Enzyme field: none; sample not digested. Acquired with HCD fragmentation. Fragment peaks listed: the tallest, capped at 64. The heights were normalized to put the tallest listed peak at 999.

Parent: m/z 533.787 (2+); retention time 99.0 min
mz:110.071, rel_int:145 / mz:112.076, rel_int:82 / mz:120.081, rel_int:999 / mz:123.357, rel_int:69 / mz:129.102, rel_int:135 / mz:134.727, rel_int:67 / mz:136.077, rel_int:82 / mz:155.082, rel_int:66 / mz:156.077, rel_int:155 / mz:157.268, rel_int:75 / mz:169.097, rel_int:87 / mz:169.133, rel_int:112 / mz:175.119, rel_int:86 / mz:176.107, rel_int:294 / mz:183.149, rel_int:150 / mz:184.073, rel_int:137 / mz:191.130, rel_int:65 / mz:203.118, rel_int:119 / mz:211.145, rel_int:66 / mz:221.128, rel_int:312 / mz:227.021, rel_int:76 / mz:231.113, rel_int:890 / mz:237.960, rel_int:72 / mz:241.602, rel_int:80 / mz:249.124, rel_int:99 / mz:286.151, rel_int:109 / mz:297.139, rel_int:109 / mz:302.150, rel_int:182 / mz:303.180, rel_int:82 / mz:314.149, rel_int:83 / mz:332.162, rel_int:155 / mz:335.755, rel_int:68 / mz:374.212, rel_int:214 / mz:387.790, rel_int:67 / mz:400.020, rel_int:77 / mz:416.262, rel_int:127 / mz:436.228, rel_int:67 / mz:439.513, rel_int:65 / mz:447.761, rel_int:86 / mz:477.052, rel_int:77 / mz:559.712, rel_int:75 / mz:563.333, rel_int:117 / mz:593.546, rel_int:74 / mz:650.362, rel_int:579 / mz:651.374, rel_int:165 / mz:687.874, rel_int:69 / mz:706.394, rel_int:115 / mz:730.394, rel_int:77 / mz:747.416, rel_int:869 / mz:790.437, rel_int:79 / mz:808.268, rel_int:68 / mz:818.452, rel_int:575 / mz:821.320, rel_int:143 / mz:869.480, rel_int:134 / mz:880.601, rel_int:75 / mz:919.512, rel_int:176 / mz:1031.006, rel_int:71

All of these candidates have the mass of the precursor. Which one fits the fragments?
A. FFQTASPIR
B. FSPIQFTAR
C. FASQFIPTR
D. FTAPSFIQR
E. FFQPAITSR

Candidate D. Count of matched b and y ions: 2 for A, 3 for B, 2 for C, 10 for D and 2 for E.

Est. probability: 99%
Identified fragments: 120.081 [imm F], 169.097 [internal AP], 175.119 [y1], 221.128 [a2], 231.113 [b2-H2O], 249.124 [b2], 286.151 [y2-NH3], 302.150 [b3-H2O], 303.180 [y2], 314.149 [internal PSF-H2O], 332.162 [internal PSF], 374.212 [y6^2+], 416.262 [y3], 563.333 [y4], 650.362 [y5], 730.394 [y6-NH3], 747.416 [y6], 818.452 [y7], 919.512 [y8]